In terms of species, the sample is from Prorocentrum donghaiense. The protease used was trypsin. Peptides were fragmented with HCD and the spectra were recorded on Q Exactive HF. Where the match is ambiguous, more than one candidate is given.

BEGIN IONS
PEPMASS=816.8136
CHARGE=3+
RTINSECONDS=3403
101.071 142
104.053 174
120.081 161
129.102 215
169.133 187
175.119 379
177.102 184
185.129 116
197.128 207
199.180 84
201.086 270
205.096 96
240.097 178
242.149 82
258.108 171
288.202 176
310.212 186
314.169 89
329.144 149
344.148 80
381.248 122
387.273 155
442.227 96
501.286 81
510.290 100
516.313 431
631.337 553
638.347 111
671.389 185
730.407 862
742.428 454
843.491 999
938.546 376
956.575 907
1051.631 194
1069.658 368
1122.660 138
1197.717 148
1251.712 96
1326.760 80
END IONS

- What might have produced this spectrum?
  KQMLGLAPVLAEQLLLVDEVIR
Confidence: almost certain

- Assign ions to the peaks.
  843.491	y7
956.575	y8
730.407	y6
631.337	y5
742.428	b7
516.313	y4
175.119	y1
938.546	b9
1069.658	y9
201.086	int. AE
197.128	int. PV
1051.631	b10
169.133	int. PV-CO
310.212	int. PVL
671.389	b6
240.097	int. EQ-H2O
288.202	y2
104.053	M immonium
258.108	int. EQ
120.081	b2-H2O 2+
387.273	y3
329.144	int. AEQ
1197.717	y10
101.071	Q immonium
1122.660	b11
381.248	int. LAPV
185.129	int. LA
638.347	int. PVLAEQ
510.290	int. PVLAE
442.227	int. LAEQ
1251.712	b12
314.169	int. LAE
242.149	int. QL
501.286	b4
1326.760	y11